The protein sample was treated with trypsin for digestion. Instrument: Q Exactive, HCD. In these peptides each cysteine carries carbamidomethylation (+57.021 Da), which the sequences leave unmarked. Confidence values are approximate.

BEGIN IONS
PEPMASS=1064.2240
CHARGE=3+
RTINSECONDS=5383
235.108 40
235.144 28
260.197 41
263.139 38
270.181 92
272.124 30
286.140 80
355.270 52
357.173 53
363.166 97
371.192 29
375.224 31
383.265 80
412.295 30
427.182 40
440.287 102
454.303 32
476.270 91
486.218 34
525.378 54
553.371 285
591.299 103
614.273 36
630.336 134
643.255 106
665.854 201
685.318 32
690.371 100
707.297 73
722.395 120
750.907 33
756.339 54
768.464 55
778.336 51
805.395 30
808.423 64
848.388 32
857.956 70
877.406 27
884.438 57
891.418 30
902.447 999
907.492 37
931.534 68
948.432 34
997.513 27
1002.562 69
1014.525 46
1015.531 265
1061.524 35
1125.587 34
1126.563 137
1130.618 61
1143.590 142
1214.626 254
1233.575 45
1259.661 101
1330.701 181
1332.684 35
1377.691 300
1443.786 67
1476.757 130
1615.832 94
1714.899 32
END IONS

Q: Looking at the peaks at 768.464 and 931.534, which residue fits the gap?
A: Here the gap is 163.070, a match for tyrosine (Y) with its residue mass of 163.063.

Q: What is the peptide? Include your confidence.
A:
1. VGIIGISQYAQEALGDVVYAQLPDVDTDLK (confidence 99%)

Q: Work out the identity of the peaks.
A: 902.447 is y8+; 1377.691 is y12+; 553.371 is b6+; 1015.531 is y9+; 1214.626 is y11+; 1330.701 is b13+; 1143.590 is y10+; 1126.563 is y10-NH3+; 1476.757 is y13+; 643.255 is PDVDTD internal; 591.299 is y5+; 440.287 is b5+; 1259.661 is b12+; 690.371 is y6+; 363.166 is QYA internal; 1615.832 is b16+; 270.181 is b3+; 476.270 is y4+; 383.265 is b4+; 286.140 is LGD internal; 1002.562 is b10+; 931.534 is b9+; 1443.786 is b14+; 1130.618 is b11+; 884.438 is y8-H2O+; 768.464 is b8+; 525.378 is a6+; 355.270 is a4+; 260.197 is y2+; 427.182 is PDVD internal; 235.108 is YA internal; 263.139 is VY internal; 1125.587 is y10-H2O+; 1714.899 is b17+; 375.224 is y3+; 272.124 is GDV internal; 805.395 is y7+; 412.295 is a5+; 371.192 is EALG internal; 235.144 is VY-CO internal; 997.513 is y9-H2O+

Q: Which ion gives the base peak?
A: It is y8+ at m/z 902.447: the last 8 residues (PDVDTDLK), charge 1+.

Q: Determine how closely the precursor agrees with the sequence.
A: Calculated m/z 1064.2221 implies an error of +1.8 ppm.